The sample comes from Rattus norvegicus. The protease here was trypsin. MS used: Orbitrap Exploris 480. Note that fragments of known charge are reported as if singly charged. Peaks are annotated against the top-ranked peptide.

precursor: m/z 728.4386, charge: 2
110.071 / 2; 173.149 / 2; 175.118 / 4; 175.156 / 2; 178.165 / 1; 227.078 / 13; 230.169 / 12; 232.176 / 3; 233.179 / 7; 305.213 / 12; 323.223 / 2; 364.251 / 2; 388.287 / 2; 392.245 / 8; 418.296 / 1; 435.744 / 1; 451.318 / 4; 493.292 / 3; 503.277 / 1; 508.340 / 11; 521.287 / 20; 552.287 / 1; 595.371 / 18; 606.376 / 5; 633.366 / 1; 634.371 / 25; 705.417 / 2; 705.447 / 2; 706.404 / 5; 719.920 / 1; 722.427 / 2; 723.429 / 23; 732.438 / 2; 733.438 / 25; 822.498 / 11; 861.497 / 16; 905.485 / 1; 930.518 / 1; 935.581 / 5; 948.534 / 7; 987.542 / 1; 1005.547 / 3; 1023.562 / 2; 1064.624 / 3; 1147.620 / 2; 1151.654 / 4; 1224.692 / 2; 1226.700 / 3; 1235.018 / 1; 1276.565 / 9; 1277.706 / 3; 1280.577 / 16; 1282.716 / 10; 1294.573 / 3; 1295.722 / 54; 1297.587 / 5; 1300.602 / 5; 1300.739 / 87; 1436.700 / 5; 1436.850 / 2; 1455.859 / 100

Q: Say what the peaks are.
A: 305.21 cleaved tag; 364.25 a1; 392.25 b1; 451.32 y1; 493.29 a2; 503.28 b2-H2O; 508.34 y2; 521.29 b2; 595.37 y3; 606.38 a3; 634.37 b3; 705.42 y4-H2O; 705.45 a4; 706.40 y4-NH3; 719.92 parent-NH3 2+; 723.43 y4; 733.44 b4; 822.50 y5; 861.50 b5; 930.52 b6-H2O; 935.58 y6; 948.53 b6; 987.54 b7-H2O; 1005.55 b7; 1064.62 y7; 1455.86 parent

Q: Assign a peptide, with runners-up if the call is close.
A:
1. [+304.2071]-SELVQSGK[+304.2071] - 0.99